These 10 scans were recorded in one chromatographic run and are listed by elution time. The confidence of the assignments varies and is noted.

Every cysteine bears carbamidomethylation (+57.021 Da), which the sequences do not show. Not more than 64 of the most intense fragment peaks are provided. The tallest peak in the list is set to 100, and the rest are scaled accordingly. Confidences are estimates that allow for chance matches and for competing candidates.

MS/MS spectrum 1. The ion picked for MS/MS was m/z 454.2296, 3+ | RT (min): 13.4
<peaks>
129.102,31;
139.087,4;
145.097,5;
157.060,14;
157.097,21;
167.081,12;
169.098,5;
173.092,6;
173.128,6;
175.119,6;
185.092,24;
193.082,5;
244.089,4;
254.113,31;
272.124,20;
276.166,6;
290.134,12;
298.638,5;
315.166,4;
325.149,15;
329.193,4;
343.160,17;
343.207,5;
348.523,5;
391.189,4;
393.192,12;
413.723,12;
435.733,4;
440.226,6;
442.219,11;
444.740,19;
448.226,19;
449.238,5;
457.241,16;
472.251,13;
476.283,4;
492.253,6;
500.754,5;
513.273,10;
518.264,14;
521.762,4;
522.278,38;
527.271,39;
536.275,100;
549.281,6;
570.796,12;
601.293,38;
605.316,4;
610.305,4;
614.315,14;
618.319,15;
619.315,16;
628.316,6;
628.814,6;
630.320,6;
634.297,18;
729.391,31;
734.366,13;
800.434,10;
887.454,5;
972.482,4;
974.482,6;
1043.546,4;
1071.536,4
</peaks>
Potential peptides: {"VSREEKPSSAPSS": "99%"}
Formula: C55H93N17O23
Theoretical neutral mass: 1359.6630 Da
Bonds covered: 10 of 12
Peak identities: PS-CO internal at 157.097; PS-H2O internal at 167.081; b2-H2O at 169.098; PS internal at 185.092; y2 at 193.082; y3-H2O at 272.124; y3 at 290.134; y4-H2O at 343.160; b3 at 343.207; b7 2+ at 413.723; p-H2O 3+ at 448.226; b8 2+ at 457.241; b4 at 472.251; b9 2+ at 500.754; b10-H2O 2+ at 527.271; b10 2+ at 536.275; b5 at 601.293; b12-H2O 2+ at 619.315; b12 2+ at 628.316; b12 2+ isotope at 628.814; b6 at 729.391; a10 at 1043.546; b10 at 1071.536

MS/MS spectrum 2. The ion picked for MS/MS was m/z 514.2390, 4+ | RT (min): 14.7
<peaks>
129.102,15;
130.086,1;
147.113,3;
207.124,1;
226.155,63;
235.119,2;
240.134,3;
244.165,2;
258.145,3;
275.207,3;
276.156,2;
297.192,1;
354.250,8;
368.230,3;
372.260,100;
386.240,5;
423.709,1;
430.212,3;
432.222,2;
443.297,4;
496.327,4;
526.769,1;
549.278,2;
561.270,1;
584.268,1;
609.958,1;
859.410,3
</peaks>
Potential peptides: {"KEDGRPPT[Phospho]PHPADKGDEK": "70%", "anything else": "30%"}
Peak identities: y1-H2O at 129.102; y1-NH3 at 130.086; y1 at 147.113; b2-H2O at 240.134; b2 at 258.145; y2 at 276.156; y8 2+ at 430.212; b8-H3PO4 2+ at 432.222; b10-H3PO4 2+ at 549.278; y8 at 859.410

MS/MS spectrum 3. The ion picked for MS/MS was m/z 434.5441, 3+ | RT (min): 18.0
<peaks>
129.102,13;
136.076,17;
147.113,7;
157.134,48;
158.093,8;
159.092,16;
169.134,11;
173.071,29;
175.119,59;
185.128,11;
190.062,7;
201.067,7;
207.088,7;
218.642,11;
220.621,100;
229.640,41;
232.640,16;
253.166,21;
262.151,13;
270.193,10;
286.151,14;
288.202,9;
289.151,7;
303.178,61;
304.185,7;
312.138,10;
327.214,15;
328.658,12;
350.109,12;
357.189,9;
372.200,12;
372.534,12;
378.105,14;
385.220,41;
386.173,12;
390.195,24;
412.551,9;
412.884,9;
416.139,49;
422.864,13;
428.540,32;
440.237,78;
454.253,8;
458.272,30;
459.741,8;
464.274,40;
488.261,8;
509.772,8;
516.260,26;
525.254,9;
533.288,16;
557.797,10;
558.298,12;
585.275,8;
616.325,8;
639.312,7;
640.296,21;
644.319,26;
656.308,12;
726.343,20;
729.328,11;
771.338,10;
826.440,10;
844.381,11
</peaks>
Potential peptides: {"IRDMQW[Dioxidation]HQR": "90%"}
Formula: C54H84N20O16S
Theoretical neutral mass: 1300.6095 Da
Bonds covered: 7 of 8
Peak identities: y1-NH3 at 158.093; immonium W at 159.092; y1 at 175.119; y3 2+ at 220.621; b2-NH3 at 253.166; b2 at 270.193; y2-NH3 at 286.151; y2 at 303.178; b3 at 385.220; p-H2O 3+ at 428.540; y3 at 440.237; a4 at 488.261; b4 at 516.260; a5 at 616.325; y4-H2O at 640.296; b5 at 644.319; b6-H2O at 844.381

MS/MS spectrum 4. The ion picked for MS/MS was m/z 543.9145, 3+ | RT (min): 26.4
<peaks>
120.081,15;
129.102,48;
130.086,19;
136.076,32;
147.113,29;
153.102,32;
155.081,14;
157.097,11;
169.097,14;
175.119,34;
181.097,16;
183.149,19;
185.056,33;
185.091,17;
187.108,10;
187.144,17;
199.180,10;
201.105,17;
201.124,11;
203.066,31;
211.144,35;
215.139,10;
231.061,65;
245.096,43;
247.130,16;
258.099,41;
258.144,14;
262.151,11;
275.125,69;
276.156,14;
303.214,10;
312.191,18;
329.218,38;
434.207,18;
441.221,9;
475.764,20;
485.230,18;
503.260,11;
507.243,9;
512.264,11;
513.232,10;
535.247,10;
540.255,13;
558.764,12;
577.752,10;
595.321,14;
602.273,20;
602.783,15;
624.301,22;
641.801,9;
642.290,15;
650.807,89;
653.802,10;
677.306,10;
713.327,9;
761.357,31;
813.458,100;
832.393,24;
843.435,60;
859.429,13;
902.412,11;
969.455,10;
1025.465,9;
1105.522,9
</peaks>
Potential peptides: {"DDVPSFHAHGYQEK": "99%"}
Formula: C72H100N20O24
Theoretical neutral mass: 1628.7219 Da
Bonds covered: 9 of 13
Peak identities: immonium F at 120.081; y1-H2O at 129.102; y1-NH3 at 130.086; immonium Y at 136.076; y1 at 147.113; a2 at 203.066; b2 at 231.061; y2-H2O at 258.144; y2 at 276.156; y11 3+ at 434.207; y8 2+ at 485.230; PSFHA internal at 540.255; y9 2+ at 558.764; y5 at 624.301; y11-H2O 2+ at 641.801; y11-NH3 2+ at 642.290; y11 2+ at 650.807; y6 at 761.357; y7 at 832.393; y8 at 969.455

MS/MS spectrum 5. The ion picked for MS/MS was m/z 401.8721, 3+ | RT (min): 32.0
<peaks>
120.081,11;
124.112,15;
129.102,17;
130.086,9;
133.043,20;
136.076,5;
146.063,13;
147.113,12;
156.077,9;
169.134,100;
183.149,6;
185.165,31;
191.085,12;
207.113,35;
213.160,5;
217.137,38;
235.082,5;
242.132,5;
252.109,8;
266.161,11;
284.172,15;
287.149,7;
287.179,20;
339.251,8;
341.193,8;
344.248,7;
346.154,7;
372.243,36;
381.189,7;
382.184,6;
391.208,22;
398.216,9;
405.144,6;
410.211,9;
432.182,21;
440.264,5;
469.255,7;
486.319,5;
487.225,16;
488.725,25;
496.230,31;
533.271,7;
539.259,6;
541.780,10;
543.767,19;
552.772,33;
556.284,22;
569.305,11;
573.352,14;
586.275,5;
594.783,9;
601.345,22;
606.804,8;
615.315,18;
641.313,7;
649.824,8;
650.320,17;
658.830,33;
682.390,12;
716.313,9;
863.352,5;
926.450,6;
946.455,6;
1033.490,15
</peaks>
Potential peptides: {"VLGDVIEVHGK plus a calcium ion in place of two protons (+37.947 Da), site not determined": "85%", "anything else": "15%"}
Peak identities: y1-H2O at 129.102; y1-NH3 at 130.086; y1 at 147.113; a2 at 185.165; b2 at 213.160; y3 at 341.193; b4-H2O at 405.144; y4 at 440.264; y9-H2O 2+ at 487.225; y9 2+ at 496.230; y10-H2O 2+ at 543.767; y10 2+ at 552.772; y5 at 569.305; y6 at 682.390

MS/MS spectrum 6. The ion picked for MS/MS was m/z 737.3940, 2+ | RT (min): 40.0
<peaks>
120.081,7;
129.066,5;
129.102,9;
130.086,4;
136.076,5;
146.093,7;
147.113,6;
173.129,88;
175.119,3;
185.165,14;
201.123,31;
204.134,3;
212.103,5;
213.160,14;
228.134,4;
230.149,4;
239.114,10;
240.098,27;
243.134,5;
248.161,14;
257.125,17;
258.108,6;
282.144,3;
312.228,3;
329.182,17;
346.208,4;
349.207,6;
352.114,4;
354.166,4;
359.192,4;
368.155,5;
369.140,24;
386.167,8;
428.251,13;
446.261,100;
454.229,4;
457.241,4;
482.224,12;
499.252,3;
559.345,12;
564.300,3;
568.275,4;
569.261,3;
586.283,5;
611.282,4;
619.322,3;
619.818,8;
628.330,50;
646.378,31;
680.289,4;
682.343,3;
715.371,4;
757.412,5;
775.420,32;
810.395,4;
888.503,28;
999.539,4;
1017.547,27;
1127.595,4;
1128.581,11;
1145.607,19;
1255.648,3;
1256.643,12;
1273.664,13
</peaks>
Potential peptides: {"TVQQELESLPTTK": "99%"}
Formula: C63H108N16O24
Theoretical neutral mass: 1472.7722 Da
Bonds covered: 11 of 12
Peak identities: y1-H2O at 129.102; y1-NH3 at 130.086; y1 at 147.113; a2 at 173.129; b2 at 201.123; VQ internal at 228.134; y2-H2O at 230.149; QE-H2O internal at 240.098; EL internal at 243.134; y2 at 248.161; QQ internal at 257.125; QE internal at 258.108; b3 at 329.182; y3 at 349.207; QQE-H2O internal at 368.155; QQE internal at 386.167; y4-H2O at 428.251; y4 at 446.261; b4 at 457.241; QQEL internal at 499.252; y5 at 559.345; y10-H2O 2+ at 564.300; b5-H2O at 568.275; b5-NH3 at 569.261; b5 at 586.283; y11-H2O 2+ at 628.330; y6 at 646.378; b6-NH3 at 682.343; y7-H2O at 757.412; y7 at 775.420; b7-H2O at 810.395; y8 at 888.503; y9-H2O at 999.539; y9 at 1017.547; y10-H2O at 1127.595; y10-NH3 at 1128.581; y10 at 1145.607; y11-H2O at 1255.648; y11-NH3 at 1256.643; y11 at 1273.664

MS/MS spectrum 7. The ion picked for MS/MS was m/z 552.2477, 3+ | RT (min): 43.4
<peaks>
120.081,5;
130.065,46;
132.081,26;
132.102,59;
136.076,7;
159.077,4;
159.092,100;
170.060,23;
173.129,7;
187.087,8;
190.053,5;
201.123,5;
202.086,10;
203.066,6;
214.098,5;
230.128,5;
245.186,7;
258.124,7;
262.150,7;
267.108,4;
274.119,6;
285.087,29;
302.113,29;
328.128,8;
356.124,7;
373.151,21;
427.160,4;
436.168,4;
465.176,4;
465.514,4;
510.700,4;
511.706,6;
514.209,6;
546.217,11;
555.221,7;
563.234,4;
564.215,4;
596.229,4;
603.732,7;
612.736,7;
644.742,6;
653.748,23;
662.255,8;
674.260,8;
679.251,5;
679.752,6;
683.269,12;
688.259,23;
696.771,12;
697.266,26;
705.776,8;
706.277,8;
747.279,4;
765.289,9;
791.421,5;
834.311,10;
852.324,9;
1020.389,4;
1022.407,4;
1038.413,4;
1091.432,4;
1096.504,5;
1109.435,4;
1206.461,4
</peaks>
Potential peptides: {"WDAWSNSHHSDSLL": "90%"}
Formula: C73H99N21O24
Theoretical neutral mass: 1653.7172 Da
Bonds covered: 6 of 13
Peak identities: y1 at 132.102; immonium W at 159.092; SL-CO internal at 173.129; SL internal at 201.123; SD internal at 203.066; AW-CO internal at 230.128; y2 at 245.186; AW internal at 258.124; a2 at 274.119; b2 at 302.113; b3 at 373.151; HSDS internal at 427.160; b10-NH3 2+ at 596.229; b11-NH3 2+ at 653.748; b11 2+ at 662.255; b12-H2O 2+ at 696.771; b12-NH3 2+ at 697.266; b12 2+ at 705.776; b12 2+ isotope at 706.277; y10 at 1096.504

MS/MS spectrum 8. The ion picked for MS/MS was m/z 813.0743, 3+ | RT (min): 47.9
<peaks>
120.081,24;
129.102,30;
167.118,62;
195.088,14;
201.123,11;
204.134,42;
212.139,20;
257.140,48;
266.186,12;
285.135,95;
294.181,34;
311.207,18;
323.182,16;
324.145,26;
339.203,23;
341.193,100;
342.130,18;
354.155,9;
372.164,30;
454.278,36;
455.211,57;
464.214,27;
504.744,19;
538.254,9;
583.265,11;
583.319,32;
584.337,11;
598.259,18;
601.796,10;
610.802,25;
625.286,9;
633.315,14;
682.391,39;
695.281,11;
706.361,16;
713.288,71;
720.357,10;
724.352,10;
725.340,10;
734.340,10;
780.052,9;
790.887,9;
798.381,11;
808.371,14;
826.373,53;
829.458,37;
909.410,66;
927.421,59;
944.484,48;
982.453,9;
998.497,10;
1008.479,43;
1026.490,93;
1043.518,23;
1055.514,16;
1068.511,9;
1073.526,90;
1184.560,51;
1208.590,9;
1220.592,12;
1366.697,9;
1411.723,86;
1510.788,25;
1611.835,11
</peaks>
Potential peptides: {"HFSPEDLTVKVQ[Ammonia-loss]EDFVEIHGK": "75%", "anything else": "25%"}
Peak identities: immonium F at 120.081; y1-H2O at 129.102; HG internal at 195.088; TV internal at 201.123; y2 at 204.134; a2 at 257.140; b2 at 285.135; y3-H2O at 323.182; KVQ[Ammonia-loss] internal at 339.203; y3 at 341.193; PED internal at 342.130; b3-H2O at 354.155; b3 at 372.164; y4 at 454.278; b8-H2O 2+ at 455.211; b8 2+ at 464.214; b9-H2O 2+ at 504.744; y5 at 583.319; b5 at 598.259; y11-H2O 2+ at 633.315; y6 at 682.391; b6-H2O at 695.281; y12 2+ at 706.361; b6 at 713.288; a7 at 798.381; b7 at 826.373; y7 at 829.458; b8-H2O at 909.410; b8 at 927.421; y8 at 944.484; a9 at 998.497; b9-H2O at 1008.479; b9 at 1026.490; y9-H2O at 1055.514; y9 at 1073.526; y10 at 1184.560; y12 at 1411.723; y13 at 1510.788; y14 at 1611.835

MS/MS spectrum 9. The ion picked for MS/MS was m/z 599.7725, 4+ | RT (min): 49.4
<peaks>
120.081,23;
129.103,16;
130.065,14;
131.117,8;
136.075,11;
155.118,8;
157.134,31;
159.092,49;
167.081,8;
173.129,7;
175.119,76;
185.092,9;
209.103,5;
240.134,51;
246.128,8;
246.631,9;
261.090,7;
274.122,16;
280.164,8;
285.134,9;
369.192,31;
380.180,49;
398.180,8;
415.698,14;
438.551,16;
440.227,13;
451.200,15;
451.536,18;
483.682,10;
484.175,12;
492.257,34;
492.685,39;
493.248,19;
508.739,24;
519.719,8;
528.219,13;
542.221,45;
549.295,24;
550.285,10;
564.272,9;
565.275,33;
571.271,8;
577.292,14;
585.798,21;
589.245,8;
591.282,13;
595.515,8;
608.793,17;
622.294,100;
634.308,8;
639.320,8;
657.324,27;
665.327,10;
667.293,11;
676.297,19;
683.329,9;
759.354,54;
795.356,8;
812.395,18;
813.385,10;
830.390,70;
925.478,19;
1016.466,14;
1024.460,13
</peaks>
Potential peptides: {"KMEIVDDDVPSLWAHGFQDR with a calcium ion in place of two protons (+37.947 Da) (unlocalised)": "40%", "anything else": "60%"}
Peak identities: immonium F at 120.081; immonium W at 159.092; PS-H2O internal at 167.081; y1 at 175.119; PS internal at 185.092; AH internal at 209.103; ME internal at 261.090; y6 2+ at 380.180; y7 2+ at 415.698; y11 3+ at 438.551; b8-H2O 2+ at 483.682; b8-NH3 2+ at 484.175; b8 2+ at 492.685; y8 2+ at 508.739; b9 2+ at 542.221; y4 at 565.275; p-NH3 4+ at 595.515; y10 2+ at 608.793; y5 at 622.294; y11 2+ at 657.324; y6 at 759.354; y7 at 830.390; y8 at 1016.466

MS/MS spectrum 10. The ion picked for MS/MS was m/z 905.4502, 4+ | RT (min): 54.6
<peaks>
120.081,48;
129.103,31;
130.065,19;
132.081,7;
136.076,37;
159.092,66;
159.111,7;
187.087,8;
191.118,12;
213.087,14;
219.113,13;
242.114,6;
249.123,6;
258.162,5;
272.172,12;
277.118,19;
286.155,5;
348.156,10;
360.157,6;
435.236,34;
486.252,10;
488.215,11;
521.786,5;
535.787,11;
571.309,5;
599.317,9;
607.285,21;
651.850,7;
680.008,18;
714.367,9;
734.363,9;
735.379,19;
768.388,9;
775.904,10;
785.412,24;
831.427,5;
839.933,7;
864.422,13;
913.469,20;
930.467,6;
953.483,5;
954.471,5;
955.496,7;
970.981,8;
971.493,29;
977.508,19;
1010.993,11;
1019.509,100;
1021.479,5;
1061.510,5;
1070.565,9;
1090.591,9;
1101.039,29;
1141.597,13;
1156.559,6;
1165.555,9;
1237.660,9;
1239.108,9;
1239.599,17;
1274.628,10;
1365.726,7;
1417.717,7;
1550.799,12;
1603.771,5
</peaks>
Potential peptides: {"SVKVENGAWVAFEYPDFQGQQFILEKGDYPR as its M+1 isotope": "99%"}
Formula: C168H241N41O49
Theoretical neutral mass: 3616.7627 Da
Bonds covered: 20 of 30
Peak identities: immonium F at 120.081; immonium Y at 136.076; immonium W at 159.092; a2 at 159.111; AF-CO internal at 191.118; PD internal at 213.087; AF internal at 219.113; FE-CO internal at 249.123; WV-CO internal at 258.162; y2 at 272.172; FE internal at 277.118; WV internal at 286.155; AFE internal at 348.156; PDF internal at 360.157; y3 at 435.236; b9 2+ at 486.252; PDFQ internal at 488.215; b10 2+ at 535.787; b11 2+ at 571.309; y5 at 607.285; y17 3+ at 680.008; y18 3+ at 734.363; y6 at 735.379; b8-NH3 at 768.388; y13 2+ at 775.904; b8 at 785.412; y14-NH3 2+ at 831.427; y14 2+ at 839.933; y7 at 864.422; y15 2+ at 913.469; b9-H2O at 953.483; b9-NH3 at 954.471; y16 2+ at 970.981; b9 at 971.493; y8 at 977.508; y17-NH3 2+ at 1010.993; y17 2+ at 1019.509; b10 at 1070.565; y9 at 1090.591; y18 2+ at 1101.039; b11 at 1141.597; y19-H2O 2+ at 1156.559; y19 2+ at 1165.555; y10 at 1237.660; y11 at 1365.726; b13 at 1417.717; y13 at 1550.799

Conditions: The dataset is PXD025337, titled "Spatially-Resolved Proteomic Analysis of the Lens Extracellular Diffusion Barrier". The specimen is from Bos taurus. The study characterises proteins that may form the extracellular diffusion barrier in the bovine lens. Three regions of the lens cortex, defined by dye penetration, were isolated by laser capture microdissection. Soluble and insoluble protein fractions from each region were compared by quantitative proteomics. Conditions of this sample: material: lens cortex (laser capture microdissected). Protease used: trypsin. The measurements used Q Exactive Plus as the mass spectrometer and HCD for fragmentation.